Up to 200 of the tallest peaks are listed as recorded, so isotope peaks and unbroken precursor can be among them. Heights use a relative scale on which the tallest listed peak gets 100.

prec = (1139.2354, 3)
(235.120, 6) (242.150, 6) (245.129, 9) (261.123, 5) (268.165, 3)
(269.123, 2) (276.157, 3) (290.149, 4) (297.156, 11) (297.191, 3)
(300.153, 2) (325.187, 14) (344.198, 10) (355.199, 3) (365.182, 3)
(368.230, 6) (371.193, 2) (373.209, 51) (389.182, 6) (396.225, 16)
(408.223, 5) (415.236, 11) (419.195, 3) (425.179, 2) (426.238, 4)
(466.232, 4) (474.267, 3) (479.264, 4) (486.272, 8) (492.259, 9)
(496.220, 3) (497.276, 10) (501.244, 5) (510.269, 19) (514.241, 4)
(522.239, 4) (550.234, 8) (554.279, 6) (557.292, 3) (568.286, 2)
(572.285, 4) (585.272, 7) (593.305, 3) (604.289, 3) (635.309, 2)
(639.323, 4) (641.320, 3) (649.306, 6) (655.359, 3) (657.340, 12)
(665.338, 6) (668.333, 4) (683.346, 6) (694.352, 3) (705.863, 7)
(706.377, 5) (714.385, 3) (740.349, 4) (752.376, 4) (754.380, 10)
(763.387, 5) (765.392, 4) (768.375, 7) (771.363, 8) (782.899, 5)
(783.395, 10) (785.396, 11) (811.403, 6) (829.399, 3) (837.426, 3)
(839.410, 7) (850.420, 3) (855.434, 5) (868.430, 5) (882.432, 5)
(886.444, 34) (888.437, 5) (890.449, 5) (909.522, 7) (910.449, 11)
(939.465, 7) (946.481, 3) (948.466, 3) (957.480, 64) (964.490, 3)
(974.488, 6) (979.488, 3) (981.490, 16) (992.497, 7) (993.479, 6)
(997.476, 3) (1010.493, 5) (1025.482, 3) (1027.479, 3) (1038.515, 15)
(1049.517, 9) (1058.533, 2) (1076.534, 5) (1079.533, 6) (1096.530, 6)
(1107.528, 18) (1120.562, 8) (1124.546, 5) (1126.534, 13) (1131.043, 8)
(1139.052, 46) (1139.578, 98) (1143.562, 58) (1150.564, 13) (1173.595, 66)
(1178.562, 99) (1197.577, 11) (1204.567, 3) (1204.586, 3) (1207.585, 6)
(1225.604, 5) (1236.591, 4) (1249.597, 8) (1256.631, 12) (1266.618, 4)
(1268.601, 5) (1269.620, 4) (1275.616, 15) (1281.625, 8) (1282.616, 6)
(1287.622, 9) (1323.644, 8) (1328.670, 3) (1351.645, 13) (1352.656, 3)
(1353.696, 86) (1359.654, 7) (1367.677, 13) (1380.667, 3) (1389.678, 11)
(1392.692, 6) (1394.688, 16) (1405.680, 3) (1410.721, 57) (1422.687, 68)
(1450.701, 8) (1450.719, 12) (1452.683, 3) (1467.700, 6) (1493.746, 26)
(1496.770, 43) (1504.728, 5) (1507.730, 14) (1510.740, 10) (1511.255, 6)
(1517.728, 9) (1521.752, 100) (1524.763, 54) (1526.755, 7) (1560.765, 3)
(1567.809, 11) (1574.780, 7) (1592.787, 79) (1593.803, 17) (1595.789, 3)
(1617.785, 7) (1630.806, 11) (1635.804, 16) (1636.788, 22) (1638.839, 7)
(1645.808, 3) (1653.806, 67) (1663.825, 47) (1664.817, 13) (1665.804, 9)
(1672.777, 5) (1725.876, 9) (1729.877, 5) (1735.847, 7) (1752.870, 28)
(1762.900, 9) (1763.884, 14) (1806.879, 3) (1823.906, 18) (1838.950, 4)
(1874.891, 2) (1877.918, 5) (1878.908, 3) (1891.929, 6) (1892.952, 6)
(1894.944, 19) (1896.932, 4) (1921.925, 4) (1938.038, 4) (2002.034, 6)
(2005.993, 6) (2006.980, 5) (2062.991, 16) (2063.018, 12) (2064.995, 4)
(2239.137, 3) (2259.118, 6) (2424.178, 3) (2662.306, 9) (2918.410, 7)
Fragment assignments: 276.157 y2 +EK; 373.209 y3 +P; 510.269 y4 +H; 657.340 y5 +F; 785.396 y6 +Q; 886.444 y7 +T; 957.480 y8 +A; 1143.562 y9 +W; 572.285 y9(2+); 1353.696 y11 +PL; 1410.721 y12 +G; 705.863 y12(2+); 1524.763 y13 +N; 1653.806 y14 +E; 1752.870 y15 +V; 1823.906 y16 +A; 1894.944 y17 +A; 2662.306 y24; 1510.740 y27(2+) +TWA; 297.156 b3 +APQ; 396.225 b4 +V; 497.276 b5 +T; 683.346 b6 +W; 855.434 b8 +AT; 992.497 b9 +H; 1049.517 b10 +G; 1178.562 b11 +E; 1275.616 b12 +P; 1422.687 b13 +F; 1521.752 b14 +V; 1592.787 b15 +A; 1663.825 b16 +A; 1762.900 b17 +V; 1891.929 b18 +E; 946.481 b18(2+); 2005.993 b19 +N; 2062.991 b20 +G; 355.199 y3-H2O; 492.259 y4-H2O; 639.323 y5-H2O; 768.375 y6-NH3; 868.430 y7-H2O; 939.465 y8-H2O; 1126.534 y9-NH3; 1507.730 y13-NH3; 1635.804 y14-H2O; 1636.788 y14-NH3; 1735.847 y15-NH3; 1806.879 y16-NH3; 1877.918 y17-NH3; 479.264 b5-H2O; 665.338 b6-H2O; 837.426 b8-H2O; 974.488 b9-H2O; 1504.728 b14-NH3; 752.376 b14-H2O(2+); 1574.780 b15-H2O; 1645.808 b16-H2O; 368.230 a4; 655.359 a6; 1150.564 a11; 1394.688 a13; 235.120 int HP; 242.150 int VAA; 245.129 int PF; 268.165 int GPL; 269.123 int NGP; 300.153 int AVE; 325.187 int PQV; 344.198 int PFV; 371.193 int AAVE; 415.236 int PFVA; 425.179 int THGE; 426.238 int PQVT; 486.272 int PFVAA; 514.241 int TQFH; 1593.803 b15 isotope; 1664.817 b16 isotope; 1878.908 y17-NH3 isotope; 2006.980 b19 isotope
Likeliest peptide: APQVTWATHGEPFVAAVENGPLWATQFHPEK
Match confidence: very high, 99%
Alternative assignments: none found
Formula: C159H227N41O44 | Calculated mass: 3414.6786 Da | Precursor error: +1.7 ppm | Explained intensity: 60% | Cleavages seen: 26 of 30 | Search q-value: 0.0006 | Protein: Imidazole glycerol phosphate synthase subunit HisH (hisH, A0ABY3ZDN6) | Organism: Streptomyces rimosus | Residues whose order the peaks leave open: A1-Q3, P21-L22, E30-K31

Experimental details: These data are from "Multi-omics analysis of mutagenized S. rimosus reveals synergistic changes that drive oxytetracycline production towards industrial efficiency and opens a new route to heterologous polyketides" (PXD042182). This one is from Streptomyces rimosus subsp. rimosus. Proteins were subjected to digestion with trypsin. The data come from Q Exactive HF. Peaks come from MaxQuant's processed lists, in which most multiply charged fragments are given as 1+.